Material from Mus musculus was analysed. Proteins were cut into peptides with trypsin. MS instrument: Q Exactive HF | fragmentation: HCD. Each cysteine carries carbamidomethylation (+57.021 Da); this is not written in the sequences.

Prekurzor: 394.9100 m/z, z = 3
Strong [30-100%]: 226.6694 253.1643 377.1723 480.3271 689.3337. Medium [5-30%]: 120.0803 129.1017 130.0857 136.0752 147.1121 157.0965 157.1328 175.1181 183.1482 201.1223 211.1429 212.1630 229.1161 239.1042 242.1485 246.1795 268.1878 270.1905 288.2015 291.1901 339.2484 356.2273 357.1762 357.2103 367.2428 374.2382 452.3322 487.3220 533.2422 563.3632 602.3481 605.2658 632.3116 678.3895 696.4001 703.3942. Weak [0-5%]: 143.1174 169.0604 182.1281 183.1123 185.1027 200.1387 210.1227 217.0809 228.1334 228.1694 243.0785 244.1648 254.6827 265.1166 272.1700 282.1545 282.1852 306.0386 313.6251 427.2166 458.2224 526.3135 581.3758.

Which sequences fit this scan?
LRPLTDLQVK
How sure: 99%

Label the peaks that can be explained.
147.1121 = y_1 +K, 246.1795 = y_2 +V, 374.2382 = y_3 +Q, 487.3220 = y_4 +L, 244.1648 = y_4 2+, 602.3481 = y_5 +D, 703.3942 = y_6 +T, 270.1905 = b_2 +LR, 367.2428 = b_3 +P, 480.3271 = b_4 +L, 581.3758 = b_5 +T, 291.1901 = b_5 2+, 696.4001 = b_6 +D, 129.1017 = y_1-H2O, 130.0857 = y_1-NH3, 228.1694 = y_2-H2O, 356.2273 = y_3-H2O, 357.2103 = y_3-NH3, 526.3135 = y_9-H2O 2+, 253.1643 = b_2-NH3, 175.1181 = b_3-H2O 2+, 563.3632 = b_5-H2O, 282.1852 = b_5-H2O 2+, 678.3895 = b_6-H2O, 339.2484 = a_3, 452.3322 = a_4, 357.1762 = internal-DLQ, 427.2166 = internal-PLTD, 458.2224 = internal-TDLQ

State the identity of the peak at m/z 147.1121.
m/z 147.1121 is assigned as y_1, that is, the last residue (K), charge 1+.